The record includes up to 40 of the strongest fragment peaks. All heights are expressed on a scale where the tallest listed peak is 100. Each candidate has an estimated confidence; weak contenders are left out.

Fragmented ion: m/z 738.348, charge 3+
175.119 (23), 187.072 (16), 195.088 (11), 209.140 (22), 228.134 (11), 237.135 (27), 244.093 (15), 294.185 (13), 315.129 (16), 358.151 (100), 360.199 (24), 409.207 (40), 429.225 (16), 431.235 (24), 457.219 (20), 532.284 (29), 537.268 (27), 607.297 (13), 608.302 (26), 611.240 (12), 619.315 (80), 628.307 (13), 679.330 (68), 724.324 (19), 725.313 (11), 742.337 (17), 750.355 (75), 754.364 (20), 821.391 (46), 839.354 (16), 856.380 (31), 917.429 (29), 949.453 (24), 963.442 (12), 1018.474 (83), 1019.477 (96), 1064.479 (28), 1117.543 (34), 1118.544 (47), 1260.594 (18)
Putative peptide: EAGEQNINPPVDQAMSTAGGAR
Match probability: 0.99
Alternatives: none found
PTMs: none; Theoretical neutral mass: 2212.0179 Da; Explained intensity: 55%; Cleavages seen: 12 of 21; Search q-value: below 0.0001; Order not fixed by the main ion series: E1-I7, P10-V11, G19-A21
Explained peaks: y1 +R 175.119; y4 +GGA 360.199; y5 +A 431.235; y6 +T 532.284; y7 +S 619.315; y8 +M 750.355; y9 +A 821.391; y10 +Q 949.453; y11 +D 1064.479; y13 +PV 1260.594; y14++ +P 679.330; b7 742.337; b8 +N 856.380; b6-H2O 611.240; b7-H2O 724.324; b7-NH3 725.313; b8-NH3 839.354; int. GE 187.072; int. NI 228.134; int. DQ 244.093; int. GEQ 315.129; int. PPVD 409.207; int. PPVDQ 537.268; int. PPVDQA 608.302

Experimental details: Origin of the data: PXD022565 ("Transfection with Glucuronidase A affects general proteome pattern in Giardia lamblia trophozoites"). This one is from Giardia duodenalis assemblage B. The study tests how stable transfection with a plasmid expressing a foreign gene (E. coli glucuronidase A, GusA, with a puromycin resistance marker) changes the whole proteome of Giardia lamblia WBC6 trophozoites. Untransfected and GusA-transfected trophozoites were compared by label-free shotgun proteomics with three biological replicates each and three repeat injections. Experimental condition: strain: WBC6; material: trophozoites; genotype: wild type (untransfected); medium: modified TYI-S-33. Protein cleavage by trypsin. The instrument was Q Exactive HF, and the fragmentation method was HCD.